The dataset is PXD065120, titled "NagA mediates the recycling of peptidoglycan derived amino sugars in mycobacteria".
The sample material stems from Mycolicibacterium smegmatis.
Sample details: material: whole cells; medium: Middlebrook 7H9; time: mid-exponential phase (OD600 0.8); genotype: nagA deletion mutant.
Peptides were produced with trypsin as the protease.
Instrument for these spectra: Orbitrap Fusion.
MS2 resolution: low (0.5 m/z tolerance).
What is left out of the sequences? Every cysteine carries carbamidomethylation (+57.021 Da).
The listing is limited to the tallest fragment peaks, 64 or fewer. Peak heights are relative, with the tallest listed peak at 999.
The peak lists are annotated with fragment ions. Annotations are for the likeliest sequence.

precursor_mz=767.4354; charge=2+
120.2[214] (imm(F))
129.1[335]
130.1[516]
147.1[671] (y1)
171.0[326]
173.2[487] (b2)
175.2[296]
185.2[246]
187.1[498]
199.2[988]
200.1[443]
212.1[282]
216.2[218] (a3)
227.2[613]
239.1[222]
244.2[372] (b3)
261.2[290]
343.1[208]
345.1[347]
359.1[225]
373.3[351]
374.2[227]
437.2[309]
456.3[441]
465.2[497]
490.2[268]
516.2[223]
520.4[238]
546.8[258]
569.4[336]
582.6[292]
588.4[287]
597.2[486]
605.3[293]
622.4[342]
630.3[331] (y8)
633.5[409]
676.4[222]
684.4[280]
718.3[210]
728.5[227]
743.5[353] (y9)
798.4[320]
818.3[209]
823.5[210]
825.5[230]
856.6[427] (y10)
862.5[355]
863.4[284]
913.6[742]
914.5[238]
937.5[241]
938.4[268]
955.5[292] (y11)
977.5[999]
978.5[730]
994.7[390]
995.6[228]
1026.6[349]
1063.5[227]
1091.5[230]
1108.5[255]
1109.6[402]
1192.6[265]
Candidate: TAASTFVIIGGGLAGAK [90%]
Modifications: none; Elemental formula: C69H116N18O21; Precursor mass error: +0.0 ppm; Share of listed intensity explained: 15%; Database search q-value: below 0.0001; Protein's organism: Mycolicibacterium smegmatis; Order taken from the database: T1-A2, S4-F6, G10-A16